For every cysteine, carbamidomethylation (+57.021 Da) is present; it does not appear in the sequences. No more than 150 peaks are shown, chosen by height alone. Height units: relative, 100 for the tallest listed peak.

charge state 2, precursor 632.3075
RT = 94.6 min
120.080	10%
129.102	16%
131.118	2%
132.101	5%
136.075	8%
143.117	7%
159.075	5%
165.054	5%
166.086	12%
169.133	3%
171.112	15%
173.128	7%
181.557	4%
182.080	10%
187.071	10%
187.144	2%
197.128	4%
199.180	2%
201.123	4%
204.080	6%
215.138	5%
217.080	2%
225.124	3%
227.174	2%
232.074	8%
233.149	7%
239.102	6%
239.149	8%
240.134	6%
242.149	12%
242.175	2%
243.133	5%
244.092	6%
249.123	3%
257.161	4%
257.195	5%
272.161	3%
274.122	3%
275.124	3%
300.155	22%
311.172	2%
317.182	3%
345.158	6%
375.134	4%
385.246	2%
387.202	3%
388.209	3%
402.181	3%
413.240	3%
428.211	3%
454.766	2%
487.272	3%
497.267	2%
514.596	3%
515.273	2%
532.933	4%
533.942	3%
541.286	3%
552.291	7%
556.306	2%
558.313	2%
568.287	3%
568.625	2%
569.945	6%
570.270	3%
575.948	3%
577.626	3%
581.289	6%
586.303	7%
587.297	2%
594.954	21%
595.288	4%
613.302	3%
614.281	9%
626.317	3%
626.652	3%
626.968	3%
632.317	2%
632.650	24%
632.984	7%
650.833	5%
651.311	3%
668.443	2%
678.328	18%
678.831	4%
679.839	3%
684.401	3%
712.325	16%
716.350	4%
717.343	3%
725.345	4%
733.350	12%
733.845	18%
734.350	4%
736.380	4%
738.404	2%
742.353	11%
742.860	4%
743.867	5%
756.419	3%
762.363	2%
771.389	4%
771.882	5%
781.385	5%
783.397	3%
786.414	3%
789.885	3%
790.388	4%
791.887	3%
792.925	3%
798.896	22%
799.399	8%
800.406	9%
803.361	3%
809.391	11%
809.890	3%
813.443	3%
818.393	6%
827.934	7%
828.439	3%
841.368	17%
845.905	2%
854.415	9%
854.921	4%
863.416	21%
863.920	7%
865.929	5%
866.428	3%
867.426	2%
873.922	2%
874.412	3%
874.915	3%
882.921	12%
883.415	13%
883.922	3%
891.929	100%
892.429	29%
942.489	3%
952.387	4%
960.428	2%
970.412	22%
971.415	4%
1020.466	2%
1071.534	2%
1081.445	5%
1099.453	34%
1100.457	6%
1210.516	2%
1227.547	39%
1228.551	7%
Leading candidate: CALGLAMQDATL
Conf.: highly likely
Competing matches: none found
Mods: only the fixed ones; Elemental formula: C52H90N14O18S2; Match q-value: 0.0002; Order taken from the database: C1-A2, Q8-D9
Ion assignments: b2 at 232.074; b6 at 586.303; y2 at 233.149; b3 at 345.158; a2 at 204.080; y2-H2O at 215.138; y1 at 132.101; b7 at 717.343; b6-H2O at 568.287; b4 at 402.181; a5 at 487.272; b9 at 960.428; b5 at 515.273
Likely interfering peptide: LGELQKKEEEMRQMF (3+, m/z 632.65): y1 at 166.086; b2 at 171.112; b3 at 300.155; b4 at 413.240; y4 at 581.289; y5 at 712.325; y6 at 841.368; y7 at 970.412; y8 at 1099.453; y9 at 1227.547

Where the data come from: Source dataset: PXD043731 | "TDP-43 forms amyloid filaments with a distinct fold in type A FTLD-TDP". Taxon: Homo sapiens. The digest was prepared with chymotrypsin. Tandem mass spectra were obtained on Orbitrap Eclipse by means of HCD fragmentation.